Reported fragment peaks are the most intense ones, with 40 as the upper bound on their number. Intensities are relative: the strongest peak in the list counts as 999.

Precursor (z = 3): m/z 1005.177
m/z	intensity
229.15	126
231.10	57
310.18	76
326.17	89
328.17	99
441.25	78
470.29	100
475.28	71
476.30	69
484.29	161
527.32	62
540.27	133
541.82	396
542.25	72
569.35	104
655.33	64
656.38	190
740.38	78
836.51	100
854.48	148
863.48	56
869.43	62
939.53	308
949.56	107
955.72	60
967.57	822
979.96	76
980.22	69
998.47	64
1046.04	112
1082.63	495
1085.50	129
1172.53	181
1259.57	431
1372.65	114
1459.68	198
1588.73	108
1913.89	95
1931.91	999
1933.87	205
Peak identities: 310.18 (y2 +YK), 540.27 (y4 +TE), 740.38 (y6 +SI), 869.43 (y7 +E), 998.47 (y8 +E), 1085.50 (y9 +S), 1172.53 (y10 +S), 1259.57 (y11 +S), 1372.65 (y12 +L), 1459.68 (y13 +S), 1588.73 (y14 +E), 1931.91 (y17 +ETI), 541.82 (b10^2), 1913.89 (y17-H2O), 231.10 (internal ET)
Peptide candidates:
1) (carb)-AC(cam)LVALALARETIESLSSSEESITEYK (probable)
PTMs: carbamylation on the N-terminus and carbamidomethylation on C2; Formula: C128H213N33O48S; Calculated monoisotopic mass: 3012.4961 Da; Explained intensity: 45%; Precursor neutral mass: 3012.509 Da; Residues whose order the peaks leave open: A1-R10, E11-I13, S22-I23, T24-E25, Y26-K27

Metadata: The analysed material came from Homo sapiens. The study asks whether peptides from dietary cow's milk proteins pass into human breast milk. Breast milk from mothers drinking a cup of bovine milk daily was compared, in blinded assays, with milk from mothers on a strict dairy-free diet, using LC-MS/MS peptide identification alongside Western blot and ELISA. Recorded for this sample: material: breast milk. For these spectra the fragmentation method was HCD.